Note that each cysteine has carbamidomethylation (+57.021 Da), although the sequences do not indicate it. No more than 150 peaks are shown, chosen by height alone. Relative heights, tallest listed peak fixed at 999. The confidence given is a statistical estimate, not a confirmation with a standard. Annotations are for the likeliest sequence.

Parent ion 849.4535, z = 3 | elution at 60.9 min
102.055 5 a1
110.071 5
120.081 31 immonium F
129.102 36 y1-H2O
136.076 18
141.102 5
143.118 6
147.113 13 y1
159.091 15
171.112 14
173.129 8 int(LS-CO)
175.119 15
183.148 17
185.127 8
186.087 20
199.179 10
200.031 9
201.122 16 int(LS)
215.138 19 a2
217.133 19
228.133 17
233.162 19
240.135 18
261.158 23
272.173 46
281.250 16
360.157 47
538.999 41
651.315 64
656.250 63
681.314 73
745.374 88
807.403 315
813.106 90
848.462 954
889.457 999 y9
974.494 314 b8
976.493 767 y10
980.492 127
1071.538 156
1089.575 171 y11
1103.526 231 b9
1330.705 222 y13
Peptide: ELKPFDPFEILQLSPGASTSEIK 0.90
Modifications: none
Calculated mass: 2545.3316 Da
Order not fixed by the main ion series: E1-F8, L11-Q12, P15-I22

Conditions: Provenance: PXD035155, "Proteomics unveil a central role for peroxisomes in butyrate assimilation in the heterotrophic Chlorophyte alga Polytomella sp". The sample under study is from Polytomella sp. SAG 198.80. Recorded for this sample: strain: SAG 198.80; material: cells; medium: HBP medium with butyrate (1 gC/L); time: exponential growth phase. Protease for the digest: trypsin. Acquisition instrument: Q Exactive HF.